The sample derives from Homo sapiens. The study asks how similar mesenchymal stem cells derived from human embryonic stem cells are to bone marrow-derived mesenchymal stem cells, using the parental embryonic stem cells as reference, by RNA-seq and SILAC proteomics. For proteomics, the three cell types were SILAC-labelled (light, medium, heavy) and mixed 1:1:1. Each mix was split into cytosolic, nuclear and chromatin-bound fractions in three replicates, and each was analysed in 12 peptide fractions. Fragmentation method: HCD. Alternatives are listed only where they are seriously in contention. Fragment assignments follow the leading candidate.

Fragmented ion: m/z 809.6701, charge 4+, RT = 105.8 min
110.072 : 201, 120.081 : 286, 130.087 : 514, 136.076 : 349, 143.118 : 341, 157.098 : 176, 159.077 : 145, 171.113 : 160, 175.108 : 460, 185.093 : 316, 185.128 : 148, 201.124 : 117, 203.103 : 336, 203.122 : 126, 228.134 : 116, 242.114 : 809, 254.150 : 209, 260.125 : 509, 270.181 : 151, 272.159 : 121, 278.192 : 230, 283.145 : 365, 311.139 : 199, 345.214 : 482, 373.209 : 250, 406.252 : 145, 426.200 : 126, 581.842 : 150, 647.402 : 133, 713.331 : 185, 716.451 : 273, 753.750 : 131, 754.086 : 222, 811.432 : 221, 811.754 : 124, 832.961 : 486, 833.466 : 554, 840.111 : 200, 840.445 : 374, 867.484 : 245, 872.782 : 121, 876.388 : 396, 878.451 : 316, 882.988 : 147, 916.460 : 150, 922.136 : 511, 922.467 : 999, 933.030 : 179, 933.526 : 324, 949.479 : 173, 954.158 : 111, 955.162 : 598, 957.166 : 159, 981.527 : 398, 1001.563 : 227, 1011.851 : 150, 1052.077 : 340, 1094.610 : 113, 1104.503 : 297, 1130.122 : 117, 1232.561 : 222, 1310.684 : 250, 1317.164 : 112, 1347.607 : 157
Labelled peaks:
110.072: imm. H
136.076: imm. Y
175.108: a2
185.093: b2-H2O
203.103: b2
242.114: b3-H2O
260.125: b3
270.181: GIV internal
345.214: a4
373.209: b4
581.842: y11++
753.750: y21+++
754.086: y21+++ isotope
832.961: y15++
833.466: y15++ isotope
840.111: y24+++
840.445: y24+++ isotope
878.451: y25+++
922.136: y26+++
922.467: y26+++ isotope
933.030: y17++
933.526: y17++ isotope
955.162: y27+++
1001.563: y18++
1011.851: y29+++
1052.077: y19++
1130.122: y21++
1317.164: y25++
Assignment: TTGIVMDSGDGVTHTVPIYEGNALPHATLRL [0.90]
Elemental formula: C141H227N39O46S; Observed mass: 3234.651 Da; Order not fixed by the main ion series: S8-D10, G11-V12, T15-V16, P17-E20, G21-L31